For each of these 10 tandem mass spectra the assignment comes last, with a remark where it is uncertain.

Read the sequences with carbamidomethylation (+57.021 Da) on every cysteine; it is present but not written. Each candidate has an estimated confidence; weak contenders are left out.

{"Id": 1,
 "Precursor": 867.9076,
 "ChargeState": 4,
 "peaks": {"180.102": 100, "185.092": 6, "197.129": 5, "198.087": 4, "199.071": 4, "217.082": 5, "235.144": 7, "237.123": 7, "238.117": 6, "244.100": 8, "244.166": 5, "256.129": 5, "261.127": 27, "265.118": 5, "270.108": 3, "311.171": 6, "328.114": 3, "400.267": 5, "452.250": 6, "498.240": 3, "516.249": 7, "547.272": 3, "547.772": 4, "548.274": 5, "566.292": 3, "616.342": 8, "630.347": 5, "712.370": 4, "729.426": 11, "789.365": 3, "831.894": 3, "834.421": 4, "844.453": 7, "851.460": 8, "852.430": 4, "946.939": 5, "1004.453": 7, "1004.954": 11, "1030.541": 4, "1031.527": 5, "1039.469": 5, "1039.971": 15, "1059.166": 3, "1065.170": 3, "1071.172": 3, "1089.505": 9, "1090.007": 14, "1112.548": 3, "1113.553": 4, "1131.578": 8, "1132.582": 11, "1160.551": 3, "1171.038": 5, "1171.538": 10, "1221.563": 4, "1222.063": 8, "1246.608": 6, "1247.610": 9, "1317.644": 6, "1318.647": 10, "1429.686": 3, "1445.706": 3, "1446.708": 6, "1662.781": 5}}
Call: LM[Oxidation]PSAPVNTTTYVADTESEQADTWDLSERPK, highly likely
Intensity explained: 35%
Bonds covered: 14 of 30
Annotated peaks: 261.127 = b2; 1132.582 = y9+i; 729.426 = y6; 1318.647 = y11+i; 1247.610 = y10+i; 1131.578 = y9; 616.342 = y5; 516.249 = b5; 844.453 = y7; 311.171 = internal PVN; 452.250 = b5-64; 1317.644 = y11; 1246.608 = y10; 238.117 = internal PSA-18; 256.129 = internal PSA; 197.129 = b2-64; 1039.469 = y18^2; 400.267 = y3; 244.166 = y2; 1030.541 = y8; 712.370 = b7; 566.292 = y9^2; 1445.706 = y12; 498.240 = b5-18

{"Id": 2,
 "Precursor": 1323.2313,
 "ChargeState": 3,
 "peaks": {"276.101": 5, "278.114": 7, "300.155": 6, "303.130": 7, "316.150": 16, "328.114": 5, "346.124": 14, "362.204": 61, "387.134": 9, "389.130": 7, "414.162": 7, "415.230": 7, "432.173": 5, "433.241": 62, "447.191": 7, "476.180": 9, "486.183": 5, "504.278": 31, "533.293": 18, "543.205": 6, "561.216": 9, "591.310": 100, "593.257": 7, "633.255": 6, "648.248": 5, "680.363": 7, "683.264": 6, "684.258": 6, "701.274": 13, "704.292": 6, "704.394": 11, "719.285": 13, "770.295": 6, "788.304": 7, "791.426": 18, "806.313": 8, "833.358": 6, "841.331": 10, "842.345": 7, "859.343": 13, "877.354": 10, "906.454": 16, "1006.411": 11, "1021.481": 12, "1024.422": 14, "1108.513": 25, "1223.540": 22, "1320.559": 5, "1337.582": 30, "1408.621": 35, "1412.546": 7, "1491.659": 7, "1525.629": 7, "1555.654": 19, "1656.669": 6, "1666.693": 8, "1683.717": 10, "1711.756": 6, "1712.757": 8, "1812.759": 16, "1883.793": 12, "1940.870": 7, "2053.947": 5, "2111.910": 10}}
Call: SQSEESASAFSADDLMSIDLAEQM[Oxidation]ANDSDDSISAATNK, almost certain
Intensity explained: 85%
Bonds covered: 28 of 37
Annotated peaks: 591.310 = y6; 433.241 = y4; 362.204 = y3; 1408.621 = y14; 504.278 = y5; 1337.582 = y13; 1108.513 = y11; 1223.540 = y12; 1555.654 = y15; 791.426 = y8; 316.150 = internal SID; 1812.759 = y17; 906.454 = y9; 346.124 = internal SEE; 1024.422 = b10; 701.274 = b7-18; 859.343 = b9-18; 719.285 = b7; 1883.793 = y18; 1021.481 = y10; 704.394 = y7; 1006.411 = b10-18; 877.354 = b9; 2111.910 = y20; 1683.717 = y16; 561.216 = b5; 476.180 = internal AEQM[Oxidation]; 1666.693 = y16-17; 806.313 = b8; 414.162 = b4-18; 788.304 = b8-18; 389.130 = internal SADD; 1412.546 = b14; 415.230 = y4-18; 303.130 = b3; 447.191 = internal DLMS; 1525.629 = b15; 1491.659 = y15-64; 543.205 = b5-18; 833.358 = y16-18^2; 1656.669 = b16; 300.155 = internal DLA; 432.173 = b4; 1320.559 = y13-17; 648.248 = b6; 276.101 = internal QM[Oxidation]; 328.114 = internal SEE-18

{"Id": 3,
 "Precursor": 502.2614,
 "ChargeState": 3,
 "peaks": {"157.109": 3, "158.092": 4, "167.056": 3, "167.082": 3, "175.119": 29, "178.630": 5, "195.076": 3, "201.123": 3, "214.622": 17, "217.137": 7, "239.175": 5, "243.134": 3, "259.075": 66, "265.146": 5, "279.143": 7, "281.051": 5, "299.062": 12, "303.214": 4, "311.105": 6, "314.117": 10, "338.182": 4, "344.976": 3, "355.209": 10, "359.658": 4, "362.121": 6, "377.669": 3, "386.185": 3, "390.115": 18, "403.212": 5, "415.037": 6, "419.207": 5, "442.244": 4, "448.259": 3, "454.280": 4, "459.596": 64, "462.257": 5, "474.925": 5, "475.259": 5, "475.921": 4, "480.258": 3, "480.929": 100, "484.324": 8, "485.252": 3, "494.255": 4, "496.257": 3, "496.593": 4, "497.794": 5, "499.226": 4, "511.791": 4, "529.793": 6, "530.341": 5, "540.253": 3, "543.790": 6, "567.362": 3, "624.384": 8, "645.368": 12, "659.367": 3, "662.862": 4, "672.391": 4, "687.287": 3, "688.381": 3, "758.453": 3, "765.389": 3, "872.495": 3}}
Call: RRDEM[Oxidation]LGLVPM[Oxidation]R, almost certain
Intensity explained: 39%
Bonds covered: 7 of 11
Annotated peaks: 480.929 = precursor-64^3; 175.119 = y1; 214.622 = b3^2; 355.209 = y3-64; 624.384 = y6-64; 279.143 = b4^2; 543.790 = b9^2; 419.207 = y3; 496.593 = precursor-18^3+i; 494.255 = b8^2; 454.280 = y4-64; 158.092 = y1-17; 687.287 = b5-17; 496.257 = precursor-18^3; 540.253 = b4-17; 688.381 = y6; 485.252 = b8-18^2; 157.109 = b2^2; 567.362 = y5-64

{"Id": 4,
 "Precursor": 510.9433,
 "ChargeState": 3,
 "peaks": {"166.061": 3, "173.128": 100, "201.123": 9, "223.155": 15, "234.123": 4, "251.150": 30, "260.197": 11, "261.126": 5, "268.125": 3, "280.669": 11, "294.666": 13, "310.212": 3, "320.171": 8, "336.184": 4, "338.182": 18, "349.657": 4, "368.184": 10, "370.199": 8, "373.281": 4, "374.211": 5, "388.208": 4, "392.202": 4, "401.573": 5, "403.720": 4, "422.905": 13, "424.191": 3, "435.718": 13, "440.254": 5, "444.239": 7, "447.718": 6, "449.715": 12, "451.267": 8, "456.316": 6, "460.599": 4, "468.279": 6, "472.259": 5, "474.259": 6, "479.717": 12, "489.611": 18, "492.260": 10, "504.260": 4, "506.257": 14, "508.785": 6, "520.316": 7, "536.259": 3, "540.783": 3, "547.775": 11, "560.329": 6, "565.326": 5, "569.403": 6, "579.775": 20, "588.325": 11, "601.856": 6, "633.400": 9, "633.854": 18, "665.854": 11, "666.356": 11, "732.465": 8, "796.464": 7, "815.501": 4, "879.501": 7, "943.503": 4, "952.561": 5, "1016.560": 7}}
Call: SLHLHM[Oxidation]YLM[Oxidation]LLK, almost certain
Intensity explained: 72%
Bonds covered: 9 of 11
Annotated peaks: 173.128 = a2; 251.150 = internal LH; 579.775 = b9^2; 338.182 = b3; 633.854 = y10-64^2; 489.611 = precursor-64^3; 223.155 = internal LH-28; 506.257 = b8^2; 294.666 = b5^2; 449.715 = b7^2; 260.197 = y2; 588.325 = b5; 666.356 = y10^2+i; 665.854 = y10^2; 368.184 = b6^2; 633.400 = y5; 201.123 = b2; 732.465 = y6-64; 451.267 = b4; 320.171 = b3-18; 520.316 = y4; 796.464 = y6; 444.239 = y10^3; 879.501 = y7-64; 1016.560 = y8-64; 456.316 = y4-64; 569.403 = y5-64; 508.785 = y8-64^2; 560.329 = a5; 374.211 = internal LM[Oxidation]L; 261.126 = internal LM[Oxidation]; 388.208 = internal HLH; 373.281 = y3; 943.503 = y7; 424.191 = internal M[Oxidation]YL; 540.783 = y8^2

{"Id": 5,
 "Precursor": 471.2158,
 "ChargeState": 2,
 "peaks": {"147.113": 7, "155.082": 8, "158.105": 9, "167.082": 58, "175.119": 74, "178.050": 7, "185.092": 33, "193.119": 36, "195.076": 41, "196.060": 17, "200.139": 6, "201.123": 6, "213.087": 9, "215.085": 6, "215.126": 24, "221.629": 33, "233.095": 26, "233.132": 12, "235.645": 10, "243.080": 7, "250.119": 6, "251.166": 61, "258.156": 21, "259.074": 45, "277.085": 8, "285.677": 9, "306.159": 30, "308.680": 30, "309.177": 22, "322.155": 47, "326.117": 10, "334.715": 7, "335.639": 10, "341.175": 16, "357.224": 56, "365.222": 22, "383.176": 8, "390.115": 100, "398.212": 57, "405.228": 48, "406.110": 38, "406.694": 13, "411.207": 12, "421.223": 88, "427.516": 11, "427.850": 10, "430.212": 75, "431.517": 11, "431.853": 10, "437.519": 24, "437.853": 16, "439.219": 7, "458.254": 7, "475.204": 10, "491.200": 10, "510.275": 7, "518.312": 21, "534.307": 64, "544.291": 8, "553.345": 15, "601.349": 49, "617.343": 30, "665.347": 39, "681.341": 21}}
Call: EM[Oxidation]MIVM[Oxidation]R, more likely than not; EM[Oxidation]M[Oxidation]IVMR, less likely; EMM[Oxidation]IVM[Oxidation]R, less likely
Annotated peaks under the best match: 390.115 = b3-18; 421.223 = y3; 175.119 = y1; 534.307 = y4; 357.224 = y3-64; 601.349 = y5-64; 322.155 = y2; 259.074 = b2-18; 665.347 = y5; 258.156 = y2-64; 406.694 = y6^2; 213.087 = b2-64; 277.085 = b2; 439.219 = precursor-64^2

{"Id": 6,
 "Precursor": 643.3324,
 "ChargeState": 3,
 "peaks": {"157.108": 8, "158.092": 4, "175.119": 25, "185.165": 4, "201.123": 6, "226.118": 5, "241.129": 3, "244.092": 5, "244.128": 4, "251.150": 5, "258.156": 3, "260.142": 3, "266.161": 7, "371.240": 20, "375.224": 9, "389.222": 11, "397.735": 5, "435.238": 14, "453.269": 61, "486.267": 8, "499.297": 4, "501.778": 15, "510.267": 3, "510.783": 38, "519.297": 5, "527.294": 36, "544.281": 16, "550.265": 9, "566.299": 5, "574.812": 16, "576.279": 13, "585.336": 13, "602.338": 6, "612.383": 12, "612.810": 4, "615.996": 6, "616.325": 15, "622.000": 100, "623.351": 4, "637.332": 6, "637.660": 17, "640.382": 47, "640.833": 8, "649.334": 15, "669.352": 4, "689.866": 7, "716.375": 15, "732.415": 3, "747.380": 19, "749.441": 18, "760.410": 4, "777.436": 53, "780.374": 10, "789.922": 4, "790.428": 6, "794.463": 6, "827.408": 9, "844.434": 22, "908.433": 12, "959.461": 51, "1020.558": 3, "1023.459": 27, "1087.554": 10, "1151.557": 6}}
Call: RQLELHKDQMVDIM[Oxidation]R, almost certain
Intensity explained: 88%
Bonds covered: 10 of 14
Annotated peaks: 622.000 = precursor-64^3; 453.269 = b7^2; 777.436 = b6; 959.461 = y8-64; 640.382 = b5; 510.783 = b8^2; 527.294 = b4; 1023.459 = y8; 175.119 = y1; 844.434 = y7-64; 371.240 = y3-64; 747.380 = b12^2; 749.441 = a6; 637.660 = precursor-17^3; 574.812 = b9^2; 544.281 = y9-64^2; 501.778 = b8-18^2; 716.375 = y6-64; 649.334 = y5; 435.238 = y3; 585.336 = y5-64; 576.279 = y9^2; 908.433 = y7; 612.383 = a5; 389.222 = b6^2; 1087.554 = y9-64; 780.374 = y6; 550.265 = y4; 157.108 = y1-18; 486.267 = y4-64; 266.161 = internal HK; 689.866 = b11^2; 637.332 = precursor-18^3; 1151.557 = y9; 251.150 = internal LH; 566.299 = b9-17^2; 244.092 = internal DQ; 244.128 = internal KD; 499.297 = a4; 623.351 = b5-17; 760.410 = b6-17; 158.092 = y1-17; 510.267 = b4-17; 1020.558 = b8; 258.156 = y2-64

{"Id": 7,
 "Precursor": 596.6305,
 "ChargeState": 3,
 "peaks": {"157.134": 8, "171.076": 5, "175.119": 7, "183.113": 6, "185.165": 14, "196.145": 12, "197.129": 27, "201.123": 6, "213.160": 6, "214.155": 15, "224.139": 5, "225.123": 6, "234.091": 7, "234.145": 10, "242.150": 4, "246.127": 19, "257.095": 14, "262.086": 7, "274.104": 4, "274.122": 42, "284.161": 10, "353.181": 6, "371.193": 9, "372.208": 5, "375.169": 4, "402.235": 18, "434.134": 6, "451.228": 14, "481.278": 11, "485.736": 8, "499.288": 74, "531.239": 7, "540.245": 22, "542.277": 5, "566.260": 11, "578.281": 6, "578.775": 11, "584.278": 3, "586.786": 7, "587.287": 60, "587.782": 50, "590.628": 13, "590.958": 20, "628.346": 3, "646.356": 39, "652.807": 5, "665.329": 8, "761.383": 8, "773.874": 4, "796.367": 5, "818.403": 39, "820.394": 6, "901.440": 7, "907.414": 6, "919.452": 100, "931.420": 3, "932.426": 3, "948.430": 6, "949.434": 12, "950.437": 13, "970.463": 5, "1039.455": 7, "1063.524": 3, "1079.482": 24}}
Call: QLELHKDQM[Oxidation]VDIM[Oxidation]R, highly likely
Intensity explained: 12%
Bonds covered: 7 of 13
Annotated peaks: 590.958 = precursor-17^3; 214.155 = a2; 590.628 = precursor-18^3; 371.193 = b3; 175.119 = y1; 1039.455 = y8; 353.181 = b3-18; 225.123 = b2-17; 652.807 = y10^2; 224.139 = b2-18; 796.367 = y6; 242.150 = b2; 773.874 = y12^2; 584.278 = y9^2

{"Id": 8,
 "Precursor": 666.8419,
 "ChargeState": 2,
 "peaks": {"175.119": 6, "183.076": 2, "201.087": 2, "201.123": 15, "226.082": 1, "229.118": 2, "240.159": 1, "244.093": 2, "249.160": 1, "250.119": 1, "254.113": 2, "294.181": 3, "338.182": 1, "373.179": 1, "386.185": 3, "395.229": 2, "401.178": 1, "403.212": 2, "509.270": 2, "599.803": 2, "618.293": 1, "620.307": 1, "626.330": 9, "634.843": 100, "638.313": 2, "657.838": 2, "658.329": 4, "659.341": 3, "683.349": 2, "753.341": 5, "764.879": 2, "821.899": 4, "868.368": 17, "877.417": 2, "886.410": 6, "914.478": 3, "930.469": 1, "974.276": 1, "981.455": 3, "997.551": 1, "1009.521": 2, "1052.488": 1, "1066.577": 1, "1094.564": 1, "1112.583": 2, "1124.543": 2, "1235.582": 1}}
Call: RDEM[Oxidation]LGLVPMR, highly likely
Intensity explained: 54%
Bonds covered: 3 of 10
Annotated peaks: 634.843 = precursor-64^2; 175.119 = y1; 658.329 = precursor-17^2; 386.185 = y3-17; 403.212 = y3; 1009.521 = b9-18; 1112.583 = y10-64; 657.838 = precursor-18^2; 997.551 = y9-64; 930.469 = b8; 373.179 = a3; 401.178 = b3; 1094.564 = b10-64

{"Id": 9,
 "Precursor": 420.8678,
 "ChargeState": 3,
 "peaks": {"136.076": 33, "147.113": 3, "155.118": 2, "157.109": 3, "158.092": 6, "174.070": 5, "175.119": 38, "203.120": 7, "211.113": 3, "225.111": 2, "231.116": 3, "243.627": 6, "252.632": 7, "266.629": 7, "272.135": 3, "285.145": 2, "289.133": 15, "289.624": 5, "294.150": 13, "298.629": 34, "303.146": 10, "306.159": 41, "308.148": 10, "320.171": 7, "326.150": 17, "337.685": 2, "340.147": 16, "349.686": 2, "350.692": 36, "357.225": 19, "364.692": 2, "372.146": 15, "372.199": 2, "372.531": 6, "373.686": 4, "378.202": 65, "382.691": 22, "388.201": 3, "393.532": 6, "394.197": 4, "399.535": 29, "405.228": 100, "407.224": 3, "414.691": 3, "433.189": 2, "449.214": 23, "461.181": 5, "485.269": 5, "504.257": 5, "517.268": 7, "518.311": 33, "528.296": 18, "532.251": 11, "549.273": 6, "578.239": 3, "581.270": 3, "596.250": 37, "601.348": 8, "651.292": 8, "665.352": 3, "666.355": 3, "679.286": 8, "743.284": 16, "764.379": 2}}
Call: YREM[Oxidation]M[Oxidation]IVMR, almost certain
Intensity explained: 60%
Bonds covered: 7 of 8
Annotated peaks: 405.228 = y3; 306.159 = y2; 175.119 = y1; 596.250 = b4; 298.629 = b4^2; 518.311 = y4; 136.076 = imm(Y); 399.535 = precursor-64^3; 449.214 = b3; 743.284 = b5; 372.146 = b5^2; 289.133 = y2-17; 532.251 = b4-64; 303.146 = b2-17; 679.286 = b5-64; 601.348 = y5-64; 320.171 = b2; 203.120 = y3^2; 158.092 = y1-17; 289.624 = b4-18^2; 578.239 = b4-18; 231.116 = internal VM; 388.201 = y3-17; 157.109 = y1-18; 665.352 = y5; 225.111 = b3^2; 433.189 = internal REM[Oxidation]

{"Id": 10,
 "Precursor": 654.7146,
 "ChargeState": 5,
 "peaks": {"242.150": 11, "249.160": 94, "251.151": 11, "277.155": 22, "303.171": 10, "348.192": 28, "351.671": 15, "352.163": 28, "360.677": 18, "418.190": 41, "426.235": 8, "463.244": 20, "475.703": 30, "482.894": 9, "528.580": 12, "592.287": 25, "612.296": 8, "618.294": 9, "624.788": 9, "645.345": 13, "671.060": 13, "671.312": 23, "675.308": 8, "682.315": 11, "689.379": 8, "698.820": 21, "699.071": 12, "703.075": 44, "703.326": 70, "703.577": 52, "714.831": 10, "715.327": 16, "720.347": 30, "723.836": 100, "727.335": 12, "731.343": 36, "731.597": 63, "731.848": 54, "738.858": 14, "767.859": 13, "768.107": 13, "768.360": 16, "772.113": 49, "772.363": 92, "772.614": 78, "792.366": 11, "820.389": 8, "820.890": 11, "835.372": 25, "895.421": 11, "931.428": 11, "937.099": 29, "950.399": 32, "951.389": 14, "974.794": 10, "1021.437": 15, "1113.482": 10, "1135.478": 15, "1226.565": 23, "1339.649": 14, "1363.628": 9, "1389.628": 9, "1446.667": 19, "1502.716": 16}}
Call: ALYLQQRPEDETELHPTLNADDQECKR, almost certain
Intensity explained: 51%
Bonds covered: 13 of 26
Annotated peaks: 723.836 = y12^2; 249.160 = internal LY-28; 703.326 = y5-17; 418.190 = y6^2; 950.399 = y7; 720.347 = y5; 475.703 = y7^2; 937.099 = y23^3; 348.192 = b3; 352.163 = y5-17^2; 835.372 = y6; 592.287 = y4; 277.155 = internal LY; 463.244 = y3; 1446.667 = y12; 360.677 = y5^2; 715.327 = y12-17^2; 1021.437 = y8; 351.671 = y5-18^2; 1135.478 = y9; 1339.649 = b23^2; 528.580 = y13^3; 792.366 = y13^2; 251.151 = internal LH; 242.150 = internal LQ; 974.794 = y24^3; 714.831 = y12-18^2; 624.788 = y10^2; 482.894 = y12^3; 426.235 = internal PTLN; 675.308 = y11^2; 612.296 = internal PTLNAD

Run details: Source species: Homo sapiens. Crosslinking mass spectrometry of purified recombinant human MRE11-RAD50-NBS1 (MRN) complex bound to DNA in the presence of ATM, to support cryo-EM structural models of DNA end sensing. One crosslinked gel sample was injected twice with two stepped collision energy settings. Proteins were proteolysed with trypsin. MS/MS acquired on Orbitrap Exploris 480. Charge deconvolution was applied to those fragments whose charge was readable.